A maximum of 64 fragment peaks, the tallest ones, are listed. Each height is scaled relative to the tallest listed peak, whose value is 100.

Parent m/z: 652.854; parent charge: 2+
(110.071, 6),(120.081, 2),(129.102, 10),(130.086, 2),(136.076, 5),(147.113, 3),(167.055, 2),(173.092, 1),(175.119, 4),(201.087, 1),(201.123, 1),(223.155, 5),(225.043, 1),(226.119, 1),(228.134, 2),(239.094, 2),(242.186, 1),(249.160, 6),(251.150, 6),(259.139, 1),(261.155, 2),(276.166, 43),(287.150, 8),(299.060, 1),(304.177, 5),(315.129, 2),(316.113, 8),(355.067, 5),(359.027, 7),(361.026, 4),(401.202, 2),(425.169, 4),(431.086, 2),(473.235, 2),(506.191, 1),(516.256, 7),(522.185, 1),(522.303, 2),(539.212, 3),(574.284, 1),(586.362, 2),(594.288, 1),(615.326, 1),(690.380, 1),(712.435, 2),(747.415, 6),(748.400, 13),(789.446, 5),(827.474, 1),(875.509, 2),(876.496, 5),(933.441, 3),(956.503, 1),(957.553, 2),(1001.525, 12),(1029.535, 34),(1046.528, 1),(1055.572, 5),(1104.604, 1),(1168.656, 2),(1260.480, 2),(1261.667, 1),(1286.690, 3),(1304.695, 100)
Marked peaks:
mz,ion
175.119,y1
276.166,y2
690.380,y6
789.446,y7
1001.525,y9
304.177,b2
516.256,b4
615.326,b5
827.474,b7
1029.535,b9
259.139,y2-17
574.284,y5-17
287.150,b2-17
1304.695,p
120.081,immonium F
Possible peptides:
#1 FRPDVVISDTR 99%
Modified residues: none
Molecular formula: C57H93N17O18
Monoisotopic mass: 1303.6884 Da
Intensity explained: 60%
Bond coverage: 6 of 10
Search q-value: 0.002
Source protein: Putative glycosyltransferase (NCAV_0102, A0A2K5ANU1)
Measured neutral mass: 1303.693 Da
Order not shown by the fragments: F1-R2, P3-D4, V6-I7, S8-D9

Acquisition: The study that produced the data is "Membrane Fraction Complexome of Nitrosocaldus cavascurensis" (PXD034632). The sample derives from Candidatus Nitrosocaldus cavascurensis. Digest: trypsin. The spectra were recorded on Q Exactive HF. The peak lists were processed by MaxQuant, which moves fragments of known charge to their 1+ m/z.